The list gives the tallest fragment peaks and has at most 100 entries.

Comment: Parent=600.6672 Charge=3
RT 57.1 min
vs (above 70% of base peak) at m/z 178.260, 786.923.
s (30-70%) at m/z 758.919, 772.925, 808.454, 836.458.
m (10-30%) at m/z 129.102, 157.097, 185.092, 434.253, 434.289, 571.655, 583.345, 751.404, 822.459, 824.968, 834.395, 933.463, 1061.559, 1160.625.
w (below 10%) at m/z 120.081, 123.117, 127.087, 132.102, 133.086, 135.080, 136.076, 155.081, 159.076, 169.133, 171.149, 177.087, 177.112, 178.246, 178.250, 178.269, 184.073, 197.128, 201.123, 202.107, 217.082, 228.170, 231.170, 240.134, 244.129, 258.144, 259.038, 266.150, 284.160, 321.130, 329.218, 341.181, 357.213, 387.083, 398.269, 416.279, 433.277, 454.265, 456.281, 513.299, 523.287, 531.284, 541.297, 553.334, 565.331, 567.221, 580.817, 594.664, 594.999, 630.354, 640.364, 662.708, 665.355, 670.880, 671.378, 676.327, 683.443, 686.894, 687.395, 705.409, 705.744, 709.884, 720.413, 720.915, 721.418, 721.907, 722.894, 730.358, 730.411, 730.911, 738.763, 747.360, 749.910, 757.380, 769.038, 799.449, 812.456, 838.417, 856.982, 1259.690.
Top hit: SPVGSLVVKVSARDLDTG, high
Mods: none
Theoretical neutral mass: 1798.9789 Da
Precursor mass error: +0.5 ppm
Bond coverage: 13 of 17
Precursor neutral mass: 1798.980 Da
Residues whose order the peaks leave open: R13-D16, T17-G18
Annotated peaks:
| m/z | ion |
|---|---|
| 177.087 | y2 |
| 676.327 | y6 |
| 747.360 | y7 |
| 834.395 | y8 |
| 933.463 | y9 |
| 1061.559 | y10 |
| 531.284 | y10++ |
| 1160.625 | y11 |
| 580.817 | y11++ |
| 1259.690 | y12 |
| 630.354 | y12++ |
| 686.894 | y13++ |
| 730.411 | y14++ |
| 758.919 | y15++ |
| 808.454 | y16++ |
| 856.982 | y17++ |
| 571.655 | y17+++ |
| 185.092 | b2 |
| 284.160 | b3 |
| 341.181 | b4 |
| 541.297 | b6 |
| 640.364 | b7 |
| 812.456 | b16++ |
| 159.076 | y2-H2O |
| 749.910 | y15-H2O++ |
| 799.449 | y16-H2O++ |
| 266.150 | b3-H2O |
| 523.287 | b6-H2O |
| 721.418 | b8-H2O |
| 157.097 | a2 |
| 513.299 | a6 |
| 594.664 | parent-H2O+++ |
| 240.134 | int GSL-H2O |
| 244.129 | int VGS |
| 258.144 | int GSL |
| 357.213 | int VGSL |
| 454.265 | int PVGSL |
| 553.334 | int PVGSLV |
| 594.999 | parent-H2O+++ M+1 |
| 687.395 | y13++ M+1 |
| 730.911 | y14++ M+1 |

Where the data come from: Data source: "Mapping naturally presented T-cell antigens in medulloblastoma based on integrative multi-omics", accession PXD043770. The sample derives from Homo sapiens. The sample: material: brain tumor tissue; clinical group: medulloblastoma; extract: HLA class II immunoprecipitation (Tü39 and L243). No digest: the peptides were measured without adding a protease. Acquisition: HCD on Orbitrap Fusion Lumos.